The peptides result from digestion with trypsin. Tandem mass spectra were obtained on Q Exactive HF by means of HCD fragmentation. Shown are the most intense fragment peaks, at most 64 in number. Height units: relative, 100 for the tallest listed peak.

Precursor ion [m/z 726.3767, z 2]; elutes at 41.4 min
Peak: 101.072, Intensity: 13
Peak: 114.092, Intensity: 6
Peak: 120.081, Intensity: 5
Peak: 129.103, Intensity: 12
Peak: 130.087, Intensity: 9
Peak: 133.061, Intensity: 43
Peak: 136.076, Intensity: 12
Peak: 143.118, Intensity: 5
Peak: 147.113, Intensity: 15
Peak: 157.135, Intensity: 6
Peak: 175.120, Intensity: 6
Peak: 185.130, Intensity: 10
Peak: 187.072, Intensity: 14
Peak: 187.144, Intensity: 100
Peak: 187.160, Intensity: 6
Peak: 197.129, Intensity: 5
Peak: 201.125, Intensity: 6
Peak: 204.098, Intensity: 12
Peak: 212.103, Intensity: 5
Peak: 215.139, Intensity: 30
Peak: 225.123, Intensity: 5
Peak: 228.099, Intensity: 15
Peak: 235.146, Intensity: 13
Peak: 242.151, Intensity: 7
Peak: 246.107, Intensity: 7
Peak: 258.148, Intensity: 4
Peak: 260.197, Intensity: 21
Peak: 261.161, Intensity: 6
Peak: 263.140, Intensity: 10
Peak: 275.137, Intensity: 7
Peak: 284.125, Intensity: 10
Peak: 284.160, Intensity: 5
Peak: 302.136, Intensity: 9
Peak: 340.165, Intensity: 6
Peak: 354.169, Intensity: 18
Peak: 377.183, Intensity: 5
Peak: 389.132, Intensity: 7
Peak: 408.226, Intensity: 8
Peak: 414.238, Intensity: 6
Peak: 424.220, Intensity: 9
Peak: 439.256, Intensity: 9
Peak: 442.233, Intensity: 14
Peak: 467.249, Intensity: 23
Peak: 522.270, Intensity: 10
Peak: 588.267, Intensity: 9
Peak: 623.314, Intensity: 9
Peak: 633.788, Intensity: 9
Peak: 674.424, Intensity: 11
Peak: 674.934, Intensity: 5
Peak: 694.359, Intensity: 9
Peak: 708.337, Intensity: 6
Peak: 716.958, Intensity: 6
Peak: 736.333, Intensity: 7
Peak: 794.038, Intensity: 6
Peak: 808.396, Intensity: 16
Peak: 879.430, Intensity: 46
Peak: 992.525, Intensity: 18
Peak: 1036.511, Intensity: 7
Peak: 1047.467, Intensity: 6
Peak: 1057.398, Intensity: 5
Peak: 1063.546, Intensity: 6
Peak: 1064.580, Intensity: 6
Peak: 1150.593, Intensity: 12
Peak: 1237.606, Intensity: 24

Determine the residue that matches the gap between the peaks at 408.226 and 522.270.
The residue matching the gap of 114.044 is asparagine (N), residue mass 114.043.

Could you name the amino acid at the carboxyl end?
The residue is lysine (K).

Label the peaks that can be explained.
147.11 = y1 +K; 408.23 = y3 +NF; 522.27 = y4 +N; 623.31 = y5 +T; 694.36 = y6 +A; 808.40 = y7 +N; 879.43 = y8 +A; 992.53 = y9 +I; 1063.55 = y10 +A; 1150.59 = y11 +S; 1237.61 = y12 +S; 215.14 = b2 +TL; 129.10 = y1-H2O; 130.09 = y1-NH3; 197.13 = b2-H2O; 284.16 = b3-H2O; 442.23 = b5-H2O; 187.14 = a2; 157.14 = int AI-CO; 185.13 = int AI; 201.13 = int LS; 228.10 = int SSA-H2O; 246.11 = int SSA; 120.08 = imm. F

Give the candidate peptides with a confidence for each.
TLSSAIANATNNFK
Probability: 99%

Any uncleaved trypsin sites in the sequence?
Zero.

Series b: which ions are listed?
b2.

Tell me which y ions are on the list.
y1, y3, y4, y5, y6, y7, y8, y9, y10, y11 and y12.